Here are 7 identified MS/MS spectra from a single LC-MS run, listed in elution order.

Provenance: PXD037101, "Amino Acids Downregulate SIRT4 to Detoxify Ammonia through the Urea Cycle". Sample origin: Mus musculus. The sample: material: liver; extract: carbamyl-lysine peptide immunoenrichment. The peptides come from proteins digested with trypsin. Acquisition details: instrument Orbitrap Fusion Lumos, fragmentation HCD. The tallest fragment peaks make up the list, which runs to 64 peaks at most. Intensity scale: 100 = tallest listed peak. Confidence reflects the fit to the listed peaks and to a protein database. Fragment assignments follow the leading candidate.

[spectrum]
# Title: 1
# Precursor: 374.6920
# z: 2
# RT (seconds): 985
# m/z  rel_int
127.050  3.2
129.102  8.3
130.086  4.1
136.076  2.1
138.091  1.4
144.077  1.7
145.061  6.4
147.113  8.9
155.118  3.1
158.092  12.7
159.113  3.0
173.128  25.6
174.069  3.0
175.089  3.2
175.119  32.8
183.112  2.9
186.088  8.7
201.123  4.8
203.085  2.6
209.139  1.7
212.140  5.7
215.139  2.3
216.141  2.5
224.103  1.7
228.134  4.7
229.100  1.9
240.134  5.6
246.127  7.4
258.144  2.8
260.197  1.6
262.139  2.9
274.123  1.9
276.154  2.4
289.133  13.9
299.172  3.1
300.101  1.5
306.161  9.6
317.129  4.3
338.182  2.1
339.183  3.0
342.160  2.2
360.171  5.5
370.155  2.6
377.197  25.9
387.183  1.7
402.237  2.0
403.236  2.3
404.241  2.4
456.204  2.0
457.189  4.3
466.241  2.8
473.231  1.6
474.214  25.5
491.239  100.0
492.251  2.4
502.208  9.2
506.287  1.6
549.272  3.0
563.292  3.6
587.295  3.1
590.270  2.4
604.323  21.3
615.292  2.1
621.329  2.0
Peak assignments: 127.050: b2-H2O, 145.061: b2, 158.092: y1-NH3, 173.128: int(SI-CO), 175.089: int(AM-CO), 175.119: y1, 183.112: int(SI-H2O), 186.088: int(NA), 201.123: int(SI), 203.085: int(AM), 228.134: int(IN), 240.134: b3-H2O, 258.144: b3, 289.133: y2-NH3, 299.172: int(INA), 306.161: y2, 317.129: int(NAM), 360.171: y3-NH3, 377.197: y3, 473.231: y4-H2O, 474.214: y4-NH3, 491.239: y4, 587.295: y5-NH3, 604.323: y5
Likeliest peptide: GSINAMR
Conf.: 0.98
Next best: none close
Chemical formula: C29H53N11O10S | Theoretical neutral mass: 747.3698 Da | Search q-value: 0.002 | Species: Mus musculus | Residues whose order the peaks leave open: G1-S2

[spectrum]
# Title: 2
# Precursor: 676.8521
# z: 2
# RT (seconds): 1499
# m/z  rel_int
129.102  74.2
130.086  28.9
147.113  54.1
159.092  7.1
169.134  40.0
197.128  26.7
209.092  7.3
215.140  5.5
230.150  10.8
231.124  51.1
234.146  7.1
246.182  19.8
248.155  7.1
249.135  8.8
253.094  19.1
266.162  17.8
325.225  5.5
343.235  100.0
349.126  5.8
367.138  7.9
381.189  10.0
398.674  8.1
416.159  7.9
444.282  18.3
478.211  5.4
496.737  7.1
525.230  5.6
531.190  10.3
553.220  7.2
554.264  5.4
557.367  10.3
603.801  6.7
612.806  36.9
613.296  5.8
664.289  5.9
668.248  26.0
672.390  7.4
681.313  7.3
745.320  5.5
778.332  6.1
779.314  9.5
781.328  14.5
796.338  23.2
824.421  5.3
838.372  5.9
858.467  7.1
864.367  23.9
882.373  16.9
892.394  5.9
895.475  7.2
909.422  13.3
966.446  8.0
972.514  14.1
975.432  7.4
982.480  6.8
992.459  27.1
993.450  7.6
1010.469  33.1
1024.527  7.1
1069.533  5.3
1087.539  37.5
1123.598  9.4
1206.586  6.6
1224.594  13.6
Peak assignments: 129.102: y1-H2O, 130.086: y1-NH3, 147.113: y1, 159.092: immonium W, 169.134: int(PV-CO), 197.128: int(PV), 215.140: int(LT), 246.182: y2, 248.155: b2-H2O, 249.135: b2-NH3, 253.094: int(HD), 266.162: b2, 325.225: y3-H2O, 343.235: y3, 367.138: int(HDN), 381.189: b3, 398.674: b6++, 416.159: int(DNW), 444.282: y4, 478.211: b4-NH3, 496.737: b8-H2O++, 554.264: b9++, 557.367: y5, 603.801: b10++, 612.806: y10++, 664.289: b5-NH3, 672.390: y6, 681.313: b5, 778.332: b6-H2O, 779.314: b6-NH3, 796.338: b6, 858.467: y7, 892.394: b7-NH3, 909.422: b7, 972.514: y8, 982.480: a8, 992.459: b8-H2O, 993.450: b8-NH3, 1010.469: b8, 1069.533: y9-H2O, 1087.539: y9, 1206.586: b10, 1224.594: y10
Likeliest peptide: KHDNWDLTPVK
Conf.: 0.99
Next best: none close
Chemical formula: C61H93N17O18 | Theoretical neutral mass: 1351.6884 Da | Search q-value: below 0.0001 | Species: Mus musculus | Residues whose order the peaks leave open: none

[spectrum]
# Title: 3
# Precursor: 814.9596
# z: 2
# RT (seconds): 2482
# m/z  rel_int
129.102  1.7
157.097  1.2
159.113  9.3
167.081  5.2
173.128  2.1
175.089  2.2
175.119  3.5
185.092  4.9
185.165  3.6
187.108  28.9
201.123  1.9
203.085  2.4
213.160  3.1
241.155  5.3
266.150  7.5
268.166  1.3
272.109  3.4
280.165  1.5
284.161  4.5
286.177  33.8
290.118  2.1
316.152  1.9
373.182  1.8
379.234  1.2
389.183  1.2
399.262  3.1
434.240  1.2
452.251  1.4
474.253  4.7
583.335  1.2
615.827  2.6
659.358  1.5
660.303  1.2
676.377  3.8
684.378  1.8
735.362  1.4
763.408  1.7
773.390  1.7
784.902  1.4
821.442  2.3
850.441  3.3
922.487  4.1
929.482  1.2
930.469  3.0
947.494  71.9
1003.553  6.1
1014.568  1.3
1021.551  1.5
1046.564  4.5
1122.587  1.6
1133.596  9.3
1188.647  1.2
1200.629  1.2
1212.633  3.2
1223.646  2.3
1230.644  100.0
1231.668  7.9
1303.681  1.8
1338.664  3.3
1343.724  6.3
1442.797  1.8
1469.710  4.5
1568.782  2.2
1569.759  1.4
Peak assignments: 157.097: int(PS-CO), 159.113: a2, 167.081: int(PS-H2O), 175.119: y1, 185.092: int(PS), 185.165: int(VL-CO), 187.108: b2, 213.160: int(VL), 266.150: int(PSV-H2O), 268.166: b3-H2O, 284.161: int(PSV), 286.177: b3, 389.183: int(PQY), 399.262: b4, 434.240: y3-NH3, 474.253: y8++, 615.827: y11++, 659.358: y5-NH3, 660.303: int(PSSPQY), 676.377: y5, 763.408: y6, 850.441: y7, 929.482: y8-H2O, 930.469: y8-NH3, 947.494: y8, 1046.564: y9, 1133.596: y10, 1212.633: y11-H2O, 1230.644: y11, 1343.724: y12, 1442.797: y13
Likeliest peptide: SVVLPSVPSSPQYIR
Conf.: 0.90
Next best: none close
Chemical formula: C74H121N19O22 | Theoretical neutral mass: 1627.8934 Da | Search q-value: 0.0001 | Species: Mus musculus | Residues whose order the peaks leave open: S1-V2, P11-I14

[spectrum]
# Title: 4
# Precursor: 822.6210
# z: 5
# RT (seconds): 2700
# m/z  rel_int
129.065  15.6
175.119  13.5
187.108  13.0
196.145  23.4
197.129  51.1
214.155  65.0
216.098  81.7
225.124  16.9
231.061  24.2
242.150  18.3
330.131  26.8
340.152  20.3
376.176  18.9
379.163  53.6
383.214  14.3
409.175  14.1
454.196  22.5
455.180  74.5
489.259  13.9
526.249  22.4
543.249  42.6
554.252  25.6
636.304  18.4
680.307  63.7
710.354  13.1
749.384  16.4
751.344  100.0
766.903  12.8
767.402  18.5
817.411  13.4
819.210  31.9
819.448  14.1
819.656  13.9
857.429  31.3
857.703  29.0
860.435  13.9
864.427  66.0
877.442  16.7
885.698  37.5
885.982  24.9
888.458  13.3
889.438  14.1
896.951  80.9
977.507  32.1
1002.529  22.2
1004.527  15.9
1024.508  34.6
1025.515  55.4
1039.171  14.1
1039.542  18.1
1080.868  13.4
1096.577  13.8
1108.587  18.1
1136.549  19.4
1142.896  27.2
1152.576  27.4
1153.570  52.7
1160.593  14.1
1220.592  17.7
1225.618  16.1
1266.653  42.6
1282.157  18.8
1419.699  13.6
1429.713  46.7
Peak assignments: 175.119: y1, 187.108: int(SV), 214.155: a2, 225.124: b2-NH3, 231.061: int(DD), 242.150: b2, 330.131: int(DDV), 340.152: b3-NH3, 376.176: y6++, 383.214: y3, 454.196: b4-H2O, 455.180: b4-NH3, 489.259: y8++, 543.249: y4, 554.252: b5-NH3, 680.307: y5, 710.354: y12++, 751.344: y6, 766.903: y13++, 767.402: y13++ 13C, 819.210: precursor-NH3^5, 864.427: y7, 896.951: y15++, 977.507: y8, 1220.592: y10, 1266.653: b12-NH3, 1419.699: y12
Likeliest peptide: QIDDVLSVASVRPAVLQVEC[Carbamidomethyl]HPYLAQNELIAHC[Carbamidomethyl]HAR
Conf.: 0.90
Next best: none close
Chemical formula: C178H286N54O54S2 | Theoretical neutral mass: 4108.0735 Da | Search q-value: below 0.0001 | Species: Mus musculus | Residues whose order the peaks leave open: Q1-I2, D3-H21, P22-Y23, A25-Q26, N27-E28, H34-A35

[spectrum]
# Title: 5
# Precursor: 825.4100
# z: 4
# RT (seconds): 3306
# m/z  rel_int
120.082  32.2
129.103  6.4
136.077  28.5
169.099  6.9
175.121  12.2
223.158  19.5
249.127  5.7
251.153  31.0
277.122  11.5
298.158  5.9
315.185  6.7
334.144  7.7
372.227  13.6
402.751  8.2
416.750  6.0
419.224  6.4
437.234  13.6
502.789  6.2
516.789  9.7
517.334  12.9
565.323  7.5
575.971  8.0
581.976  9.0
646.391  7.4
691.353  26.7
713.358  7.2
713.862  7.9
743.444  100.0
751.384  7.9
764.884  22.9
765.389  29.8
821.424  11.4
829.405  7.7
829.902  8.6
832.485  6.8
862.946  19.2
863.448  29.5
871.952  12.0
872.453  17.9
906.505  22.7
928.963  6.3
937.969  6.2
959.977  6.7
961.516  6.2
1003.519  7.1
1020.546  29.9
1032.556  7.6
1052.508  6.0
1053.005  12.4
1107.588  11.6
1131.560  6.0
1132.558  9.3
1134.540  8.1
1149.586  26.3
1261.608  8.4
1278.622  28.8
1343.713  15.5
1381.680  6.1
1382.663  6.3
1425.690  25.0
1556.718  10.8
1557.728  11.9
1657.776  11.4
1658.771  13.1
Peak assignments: 120.082: immonium F, 136.077: immonium Y, 169.099: int(PA), 175.121: y1, 223.158: a2, 251.153: b2, 315.185: y5-NH3++, 372.227: y6++, 416.750: b7++, 419.224: b3-H2O, 437.234: b3, 516.789: b9++, 565.323: b4, 646.391: y5, 691.353: b12++, 713.358: y11++, 713.862: y11++ 13C, 743.444: y6, 764.884: b13++, 765.389: b13++ 13C, 821.424: b14++, 829.405: y13++, 829.902: y13++ 13C, 832.485: b7, 862.946: b15-H2O++, 863.448: b15-NH3++, 871.952: b15++, 872.453: b15++ 13C, 906.505: y7, 928.963: b16-NH3++, 961.516: b8, 1003.519: y8-NH3, 1020.546: y8, 1032.556: b9, 1052.508: y17++, 1053.005: y17++ 13C, 1131.560: y9-H2O, 1132.558: y9-NH3, 1149.586: y9, 1261.608: y10-NH3, 1278.622: y10, 1381.680: b12, 1382.663: b23-H2O++, 1425.690: y11, 1556.718: y12, 1557.728: y12 13C, 1657.776: y13, 1658.771: y13 13C
Likeliest peptide: HLWKPAVEAYGEFLTMFEENYPETLKR
Conf.: 0.99
Next best: none close
Chemical formula: C154H224N36O43S | Theoretical neutral mass: 3297.6169 Da | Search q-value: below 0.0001 | Species: Mus musculus | Residues whose order the peaks leave open: H1-L2, P5-V7, G11-E12, E23-K26

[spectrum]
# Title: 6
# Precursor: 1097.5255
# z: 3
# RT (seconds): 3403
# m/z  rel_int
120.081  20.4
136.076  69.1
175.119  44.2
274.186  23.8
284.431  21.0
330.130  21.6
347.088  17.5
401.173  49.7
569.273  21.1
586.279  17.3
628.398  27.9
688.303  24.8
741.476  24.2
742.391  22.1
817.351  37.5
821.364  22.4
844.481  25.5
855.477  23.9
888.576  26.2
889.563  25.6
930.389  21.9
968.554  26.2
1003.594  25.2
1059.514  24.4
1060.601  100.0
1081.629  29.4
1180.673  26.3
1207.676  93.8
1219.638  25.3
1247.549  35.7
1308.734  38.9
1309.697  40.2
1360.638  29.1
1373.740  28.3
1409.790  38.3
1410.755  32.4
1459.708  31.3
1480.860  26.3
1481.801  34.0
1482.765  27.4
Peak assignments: 120.081: immonium F, 136.076: immonium Y, 175.119: y1, 274.186: y2, 688.303: b6, 817.351: b7, 888.576: y7, 1003.594: y8, 1059.514: y18++, 1060.601: y9, 1207.676: y10, 1308.734: y11, 1409.790: y12
Likeliest peptide: ELC[Carbamidomethyl]DGLELENEDVYMATTFGDFIQLLVR
Conf.: 0.90
Next best: none close
Chemical formula: C145H224N34O49S2 | Theoretical neutral mass: 3289.5523 Da | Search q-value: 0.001 | Species: Mus musculus | Residues whose order the peaks leave open: E1-L6, L8-N10, E11-A16, F22-L26

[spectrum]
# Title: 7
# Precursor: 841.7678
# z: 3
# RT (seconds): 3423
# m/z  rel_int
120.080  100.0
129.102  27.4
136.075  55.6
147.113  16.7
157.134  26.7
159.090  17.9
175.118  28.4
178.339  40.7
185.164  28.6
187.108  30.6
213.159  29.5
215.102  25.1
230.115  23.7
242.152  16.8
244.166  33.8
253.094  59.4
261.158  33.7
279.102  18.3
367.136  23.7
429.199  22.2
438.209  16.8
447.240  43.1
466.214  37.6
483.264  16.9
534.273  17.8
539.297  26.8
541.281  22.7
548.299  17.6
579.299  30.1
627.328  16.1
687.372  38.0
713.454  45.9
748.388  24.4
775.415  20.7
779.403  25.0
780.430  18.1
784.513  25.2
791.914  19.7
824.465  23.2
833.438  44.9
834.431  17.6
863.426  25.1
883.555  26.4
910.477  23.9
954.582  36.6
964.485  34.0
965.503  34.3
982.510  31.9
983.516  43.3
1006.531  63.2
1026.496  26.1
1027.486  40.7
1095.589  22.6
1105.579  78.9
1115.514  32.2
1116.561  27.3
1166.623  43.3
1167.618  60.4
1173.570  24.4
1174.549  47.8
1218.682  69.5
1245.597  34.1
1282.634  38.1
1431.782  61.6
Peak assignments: 120.080: immonium F, 129.102: y1-H2O, 136.075: immonium Y, 147.113: y1, 242.152: b3, 244.166: y2, 539.297: b12-H2O++, 548.299: b12++, 748.388: y6, 863.426: y7, 964.485: b11-H2O, 982.510: b11, 1026.496: y8, 1095.589: b12, 1166.623: b13, 1167.618: b13 13C
Likeliest peptide: AGLVAGHGFATLALAFYDFEDLPK
Conf.: 0.90
Next best: none close
Chemical formula: C120H175N27O33 | Theoretical neutral mass: 2522.2846 Da | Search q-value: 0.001 | Species: Mus musculus | Residues whose order the peaks leave open: A1-L3, V4-T11, L14-F16, F19-L22